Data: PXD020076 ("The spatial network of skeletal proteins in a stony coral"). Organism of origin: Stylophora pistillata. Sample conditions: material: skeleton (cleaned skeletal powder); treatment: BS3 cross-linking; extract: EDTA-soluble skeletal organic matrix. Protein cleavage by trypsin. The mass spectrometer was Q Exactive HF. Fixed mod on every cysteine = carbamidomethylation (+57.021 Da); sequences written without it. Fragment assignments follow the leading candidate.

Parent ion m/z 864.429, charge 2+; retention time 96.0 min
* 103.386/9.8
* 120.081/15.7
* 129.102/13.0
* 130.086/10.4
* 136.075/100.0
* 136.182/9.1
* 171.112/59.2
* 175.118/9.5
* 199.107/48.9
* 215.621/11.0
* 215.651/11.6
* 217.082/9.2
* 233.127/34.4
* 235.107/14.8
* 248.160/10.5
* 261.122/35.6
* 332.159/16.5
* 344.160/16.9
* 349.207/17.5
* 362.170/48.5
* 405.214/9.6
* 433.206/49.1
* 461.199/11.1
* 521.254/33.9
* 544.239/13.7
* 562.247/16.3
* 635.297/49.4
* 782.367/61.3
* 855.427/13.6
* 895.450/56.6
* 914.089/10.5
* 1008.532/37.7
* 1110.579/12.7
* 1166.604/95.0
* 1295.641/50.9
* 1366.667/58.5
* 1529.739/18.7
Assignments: 120.081 [F immonium] | 129.102 [y1-H2O] | 130.086 [y1-NH3] | 136.075 [Y immonium] | 171.112 [a2] | 199.107 [b2] | 217.082 [DT internal] | 233.127 [PY-CO internal] | 235.107 [YA internal] | 248.160 [y2] | 261.122 [PY internal] | 332.159 [PYA internal] | 344.160 [b3-H2O] | 349.207 [y3] | 362.170 [b3] | 405.214 [a4] | 433.206 [b4] | 461.199 [PYAE internal] | 521.254 [y5] | 544.239 [b5-H2O] | 562.247 [b5] | 635.297 [y6] | 782.367 [y7] | 855.427 [prec-H2O²⁺] | 895.450 [y8] | 1008.532 [y9] | 1166.604 [y11] | 1295.641 [y12] | 1529.739 [y14]
Likeliest peptide: TPYAEGTILFNGDTTK, probability 0.99
PTMs: none | Formula: C77H118N18O27 | Theoretical neutral mass: 1726.8414 Da | Matched intensity: 88% | Protein: Contactin-associated protein-like 2 (Cntnap2, A0A2B4SVV2) | Position in protein: 663-678 | Organism: Stylophora pistillata | Order not fixed by the main ion series: T1-P2, G6-T7, G12-D13, T15-K16